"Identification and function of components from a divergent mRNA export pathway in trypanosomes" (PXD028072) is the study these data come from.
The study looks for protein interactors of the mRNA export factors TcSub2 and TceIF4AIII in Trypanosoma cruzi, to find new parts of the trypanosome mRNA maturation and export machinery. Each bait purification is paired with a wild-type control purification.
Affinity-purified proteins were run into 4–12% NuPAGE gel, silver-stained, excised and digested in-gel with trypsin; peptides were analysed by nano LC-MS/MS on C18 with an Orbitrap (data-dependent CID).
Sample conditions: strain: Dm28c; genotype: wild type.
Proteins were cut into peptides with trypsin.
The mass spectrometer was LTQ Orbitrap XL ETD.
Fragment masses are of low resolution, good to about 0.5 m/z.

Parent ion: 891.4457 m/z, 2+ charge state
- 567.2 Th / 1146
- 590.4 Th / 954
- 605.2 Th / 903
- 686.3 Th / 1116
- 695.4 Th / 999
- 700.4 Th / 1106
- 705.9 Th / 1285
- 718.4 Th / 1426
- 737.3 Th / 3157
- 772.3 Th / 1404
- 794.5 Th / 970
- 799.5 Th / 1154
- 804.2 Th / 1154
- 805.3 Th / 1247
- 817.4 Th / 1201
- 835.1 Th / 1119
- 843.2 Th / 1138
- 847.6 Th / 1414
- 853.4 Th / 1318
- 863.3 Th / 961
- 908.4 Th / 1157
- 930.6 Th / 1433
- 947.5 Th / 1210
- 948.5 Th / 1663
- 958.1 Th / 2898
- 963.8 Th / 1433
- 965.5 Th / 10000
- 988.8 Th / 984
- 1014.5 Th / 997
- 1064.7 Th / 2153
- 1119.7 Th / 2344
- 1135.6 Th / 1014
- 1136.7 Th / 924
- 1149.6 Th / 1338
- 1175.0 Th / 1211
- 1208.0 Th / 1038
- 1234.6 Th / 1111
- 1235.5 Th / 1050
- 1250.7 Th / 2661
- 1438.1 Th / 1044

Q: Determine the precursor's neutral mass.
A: 1780.877 Da [(m/z − 1.00728) × 2].

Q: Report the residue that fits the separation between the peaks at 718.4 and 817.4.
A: That is a gap of 99.0, so it matches valine (V) (residue mass 99.1).

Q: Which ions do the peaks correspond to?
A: 590.4 -> y5, 737.3 -> y6, 794.5 -> y7, 908.4 -> y8, 965.5 -> y9, 1064.7 -> y10, 1135.6 -> y11, 1250.7 -> y12, 718.4 -> b7, 817.4 -> b8, 947.5 -> y9-18, 948.5 -> y9-17, 700.4 -> b7-18, 799.5 -> b8-18, 1136.7 -> y11 13C

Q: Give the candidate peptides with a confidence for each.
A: MLSSLDAVGNGFVNTTR - 99%

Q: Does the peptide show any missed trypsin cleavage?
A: Zero.

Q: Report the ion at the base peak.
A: The signal at m/z 965.5 corresponds to y9, namely the last 9 residues (GNGFVNTTR), charge 1+.

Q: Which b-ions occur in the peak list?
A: b7 and b8.